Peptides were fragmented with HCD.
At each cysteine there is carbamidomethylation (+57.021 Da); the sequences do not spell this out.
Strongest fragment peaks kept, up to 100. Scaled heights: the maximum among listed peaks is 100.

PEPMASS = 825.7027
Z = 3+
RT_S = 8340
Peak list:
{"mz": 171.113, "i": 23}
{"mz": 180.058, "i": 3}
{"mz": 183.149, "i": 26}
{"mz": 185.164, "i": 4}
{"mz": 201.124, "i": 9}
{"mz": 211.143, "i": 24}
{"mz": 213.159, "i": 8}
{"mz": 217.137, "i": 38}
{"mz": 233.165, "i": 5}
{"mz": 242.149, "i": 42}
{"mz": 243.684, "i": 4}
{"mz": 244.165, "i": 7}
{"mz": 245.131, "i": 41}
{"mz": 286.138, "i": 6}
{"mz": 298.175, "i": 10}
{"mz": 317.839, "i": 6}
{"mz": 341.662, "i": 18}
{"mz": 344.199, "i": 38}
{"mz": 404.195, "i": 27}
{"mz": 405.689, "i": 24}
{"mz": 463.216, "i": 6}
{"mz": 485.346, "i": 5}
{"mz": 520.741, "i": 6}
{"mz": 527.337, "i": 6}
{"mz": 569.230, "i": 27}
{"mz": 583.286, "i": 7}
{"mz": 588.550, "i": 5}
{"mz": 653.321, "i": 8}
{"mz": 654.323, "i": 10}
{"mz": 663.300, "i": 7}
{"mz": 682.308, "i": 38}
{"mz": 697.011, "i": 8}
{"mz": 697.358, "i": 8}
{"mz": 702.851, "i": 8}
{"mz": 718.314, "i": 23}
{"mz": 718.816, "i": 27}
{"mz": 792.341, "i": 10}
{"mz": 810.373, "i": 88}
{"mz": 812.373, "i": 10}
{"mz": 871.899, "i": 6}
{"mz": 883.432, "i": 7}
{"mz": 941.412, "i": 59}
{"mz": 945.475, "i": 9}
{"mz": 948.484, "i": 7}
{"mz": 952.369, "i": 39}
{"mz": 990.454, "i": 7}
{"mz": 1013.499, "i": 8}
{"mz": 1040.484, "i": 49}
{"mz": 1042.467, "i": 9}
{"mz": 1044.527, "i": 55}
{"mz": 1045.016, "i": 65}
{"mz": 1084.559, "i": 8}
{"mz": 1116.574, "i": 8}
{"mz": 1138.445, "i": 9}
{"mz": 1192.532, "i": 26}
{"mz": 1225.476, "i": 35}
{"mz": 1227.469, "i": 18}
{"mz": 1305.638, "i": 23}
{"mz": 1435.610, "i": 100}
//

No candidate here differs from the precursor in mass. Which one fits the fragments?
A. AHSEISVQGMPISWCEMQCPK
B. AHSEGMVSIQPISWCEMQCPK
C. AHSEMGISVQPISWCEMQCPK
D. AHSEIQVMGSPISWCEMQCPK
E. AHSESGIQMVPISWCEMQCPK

Choice E, AHSESGIQMVPISWCEMQCPK.

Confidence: secure
Fragment annotation: {"171.113": "internal GI", "183.149": "internal PI-CO", "201.124": "internal IS", "211.143": "internal PI", "242.149": "internal IQ", "244.165": "y(2)", "298.175": "internal PIS", "341.662": "b(7) 2+", "404.195": "y(3)", "405.689": "b(8) 2+", "520.741": "b(10) 2+", "569.230": "b(6)", "654.323": "a(7)", "663.300": "y(5)", "682.308": "b(7)", "718.314": "y(11) 2+", "718.816": "y(11) 2+ M+1", "792.341": "y(6)", "810.373": "b(8)", "941.412": "b(9)", "952.369": "y(7)", "1040.484": "b(10)", "1138.445": "y(8)", "1225.476": "y(9)", "1435.610": "y(11)"}